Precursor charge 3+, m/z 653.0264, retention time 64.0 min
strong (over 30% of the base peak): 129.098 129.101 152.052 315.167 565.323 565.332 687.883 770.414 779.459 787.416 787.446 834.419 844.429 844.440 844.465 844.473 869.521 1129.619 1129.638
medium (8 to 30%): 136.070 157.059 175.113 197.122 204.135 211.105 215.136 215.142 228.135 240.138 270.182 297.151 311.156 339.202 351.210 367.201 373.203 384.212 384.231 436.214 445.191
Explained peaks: y2 +GK at 204.135, y10 at 1129.638, y10(2+) at 565.323, y14(2+) at 787.416, y15(2+) +N at 844.440, b3 +VGL at 270.182, b4 +N at 384.231, y8-CH4SO at 869.521, b4-NH3 at 367.201, a2 at 129.101, internal-LNS at 315.167, internal-SIED at 445.191
Proposed peptide: VGLNSIEDPVVKQNLM(+15.99)GK
Confidence: 60%
Alternative assignments: none
Measured neutral mass: 1956.057 Da

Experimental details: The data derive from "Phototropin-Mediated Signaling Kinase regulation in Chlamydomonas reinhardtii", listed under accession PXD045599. The specimen is from Chlamydomonas reinhardtii. The proteins had been digested by trypsin. What were the spectra measured on? TripleTOF 5600.